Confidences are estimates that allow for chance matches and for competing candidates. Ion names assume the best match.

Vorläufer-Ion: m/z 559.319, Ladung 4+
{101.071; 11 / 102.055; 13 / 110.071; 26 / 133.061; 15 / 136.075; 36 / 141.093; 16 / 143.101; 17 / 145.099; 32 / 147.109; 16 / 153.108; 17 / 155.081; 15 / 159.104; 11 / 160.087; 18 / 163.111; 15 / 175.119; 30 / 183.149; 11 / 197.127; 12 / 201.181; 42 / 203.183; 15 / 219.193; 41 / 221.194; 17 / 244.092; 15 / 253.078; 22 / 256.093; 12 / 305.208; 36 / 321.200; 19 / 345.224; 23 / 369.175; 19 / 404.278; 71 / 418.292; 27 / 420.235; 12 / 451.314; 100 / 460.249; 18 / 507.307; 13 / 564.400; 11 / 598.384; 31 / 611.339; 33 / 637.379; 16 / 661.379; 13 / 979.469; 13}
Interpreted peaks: 175.119 [y1] | 345.224 [y3] | 460.249 [y4] | 611.339 [y8++] | 404.278 [b1] | 101.071 [Imm-Q]
Potential peptides:
1. (itraq8)-VPGVDQIVDK(itraq8)DN(deam)GIR | more likely than not, 70%
2. something else | less likely, 30%

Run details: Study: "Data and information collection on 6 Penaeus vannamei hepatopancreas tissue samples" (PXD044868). The sample was sourced from Penaeus vannamei. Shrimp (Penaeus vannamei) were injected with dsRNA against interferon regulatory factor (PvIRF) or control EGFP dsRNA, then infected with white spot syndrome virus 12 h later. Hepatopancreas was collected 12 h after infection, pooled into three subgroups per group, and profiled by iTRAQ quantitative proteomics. Sample conditions: material: hepatopancreas; treatment: white spot syndrome virus infection; time: 12 h post infection. The proteins were cleaved with trypsin. Recorded on Q Exactive HF.